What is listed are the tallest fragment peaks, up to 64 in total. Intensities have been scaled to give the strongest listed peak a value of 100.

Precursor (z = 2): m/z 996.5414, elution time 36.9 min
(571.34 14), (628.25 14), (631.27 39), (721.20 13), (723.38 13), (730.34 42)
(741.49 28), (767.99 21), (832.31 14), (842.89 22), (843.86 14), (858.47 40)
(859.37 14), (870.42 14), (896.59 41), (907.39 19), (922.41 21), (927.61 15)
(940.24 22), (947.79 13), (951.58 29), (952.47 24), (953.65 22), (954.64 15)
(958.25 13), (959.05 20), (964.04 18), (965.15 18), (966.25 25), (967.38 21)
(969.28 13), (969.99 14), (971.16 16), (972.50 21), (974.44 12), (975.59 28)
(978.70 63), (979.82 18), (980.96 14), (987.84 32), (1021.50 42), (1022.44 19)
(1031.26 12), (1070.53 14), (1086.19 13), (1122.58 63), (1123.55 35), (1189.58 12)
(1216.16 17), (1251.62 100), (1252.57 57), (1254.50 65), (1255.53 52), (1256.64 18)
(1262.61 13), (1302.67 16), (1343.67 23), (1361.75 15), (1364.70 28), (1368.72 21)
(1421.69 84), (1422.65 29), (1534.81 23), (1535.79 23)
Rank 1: LSKELGIETYKVNVNER
Chance of being right: 99%
Mods: none; Molecular formula: C87H146N24O29; Theoretical neutral mass: 1991.0688 Da; Mass error: -0.3 ppm; Explained intensity: 53%
Annotation:
(571.34 14) (b5), (628.25 14) (b6), (631.27 39) (y5), (721.20 13) (unknown), (723.38 13) (b7-H2O), (730.34 42) (y6)
(741.49 28) (b7), (767.99 21) (y13²⁺), (832.31 14) (unknown), (842.89 22) (unknown), (843.86 14) (unknown), (858.47 40) (y7)
(859.37 14) (y7+i), (870.42 14) (b8), (896.59 41) (y15²⁺), (907.39 19) (unknown), (922.41 21) (unknown), (927.61 15) (unknown)
(940.24 22) (y16²⁺), (947.79 13) (unknown), (951.58 29) (unknown), (952.47 24) (unknown), (953.65 22) (unknown), (954.64 15) (unknown)
(958.25 13) (unknown), (959.05 20) (unknown), (964.04 18) (unknown), (965.15 18) (unknown), (966.25 25) (unknown), (967.38 21) (unknown)
(969.28 13) (unknown), (969.99 14) (unknown), (971.16 16) (unknown), (972.50 21) (unknown), (974.44 12) (unknown), (975.59 28) (unknown)
(978.70 63) (unknown), (979.82 18) (unknown), (980.96 14) (unknown), (987.84 32) (precursor-H2O²⁺), (1021.50 42) (y8), (1022.44 19) (y8+i)
(1031.26 12) (unknown), (1070.53 14) (unknown), (1086.19 13) (unknown), (1122.58 63) (y9), (1123.55 35) (y9+i), (1189.58 12) (unknown)
(1216.16 17) (unknown), (1251.62 100) (y10), (1252.57 57) (y10+i), (1254.50 65) (unknown), (1255.53 52) (unknown), (1256.64 18) (unknown)
(1262.61 13) (b11), (1302.67 16) (unknown), (1343.67 23) (b12-H2O), (1361.75 15) (b12), (1364.70 28) (y11), (1368.72 21) (unknown)
(1421.69 84) (y12), (1422.65 29) (y12+i), (1534.81 23) (y13), (1535.79 23) (y13+i)

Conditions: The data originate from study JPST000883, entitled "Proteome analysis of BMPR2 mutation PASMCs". Organism(s): Mus musculus. Sample conditions: material: pulmonary artery smooth muscle cells; genotype: BMPR2 mutant, PERK conditional knockout; treatment: hypoxia. Proteolysis was carried out with trypsin. Data acquired on Orbitrap Fusion ETD. Low-resolution MS/MS; allow 0.5 m/z on fragment masses.